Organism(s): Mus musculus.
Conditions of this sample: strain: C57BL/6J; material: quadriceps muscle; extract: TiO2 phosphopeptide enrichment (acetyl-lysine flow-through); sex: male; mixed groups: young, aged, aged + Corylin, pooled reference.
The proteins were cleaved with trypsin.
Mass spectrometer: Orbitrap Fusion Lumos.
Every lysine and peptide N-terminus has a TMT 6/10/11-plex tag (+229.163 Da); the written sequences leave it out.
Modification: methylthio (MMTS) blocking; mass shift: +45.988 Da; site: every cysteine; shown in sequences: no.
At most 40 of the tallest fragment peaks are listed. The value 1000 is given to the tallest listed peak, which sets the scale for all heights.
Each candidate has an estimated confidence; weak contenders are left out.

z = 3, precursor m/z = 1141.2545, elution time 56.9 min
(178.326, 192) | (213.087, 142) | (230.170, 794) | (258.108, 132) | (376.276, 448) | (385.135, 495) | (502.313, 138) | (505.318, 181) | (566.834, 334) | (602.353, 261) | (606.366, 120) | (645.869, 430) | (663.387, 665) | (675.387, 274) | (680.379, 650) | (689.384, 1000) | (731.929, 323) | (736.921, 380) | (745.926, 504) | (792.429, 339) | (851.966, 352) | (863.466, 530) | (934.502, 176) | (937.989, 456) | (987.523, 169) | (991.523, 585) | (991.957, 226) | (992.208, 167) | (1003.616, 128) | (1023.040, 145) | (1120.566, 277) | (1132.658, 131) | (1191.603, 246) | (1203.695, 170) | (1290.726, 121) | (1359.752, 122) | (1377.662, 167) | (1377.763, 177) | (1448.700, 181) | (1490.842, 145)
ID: VTKSEEASSLPN(deam)GDVAGEAEGAAEGTEK
Confidence: 0.98
Next best: -
Modifications: deamidation on N12
Molecular formula: C135[13C]12H240N33[15N]3O56
Calculated mass: 3420.7353 Da
Cleavages seen: 20 of 27
Protein: SH3 domain-binding glutamic acid-rich protein (Sh3bgr, Q9WUZ7)
Residues: 105-132
Stretches of unproven order: V1-E5, P11-N12, G13-D14, G17-E18
Assigned peaks: y1 = 376.276, y2 = 505.318, y3 = 606.366, y4 = 663.387, y5 = 792.429, y6 = 863.466, y7 = 934.502, y8 = 991.523, y9 = 1120.566, y10 = 1191.603, y12 = 1377.662, y13 = 1448.700, b5 = 1003.616, b5++ = 502.313, b6 = 1132.658, b6++ = 566.834, b7 = 1203.695, b7++ = 602.353, b8 = 1290.726, b8++ = 645.869, b9 = 1377.763, b9++ = 689.384, b10 = 1490.842, b10++ = 745.926, b12++ = 851.966, b14++ = 937.989, b15++ = 987.523, b16++ = 1023.040, b9-H2O = 1359.752, b9-H2O++ = 680.379, b10-H2O++ = 736.921, int PN(deam) = 213.087, int AGE = 258.108, int PN(deam)GD = 385.135, int TKSE = 675.387, tag ion = 230.170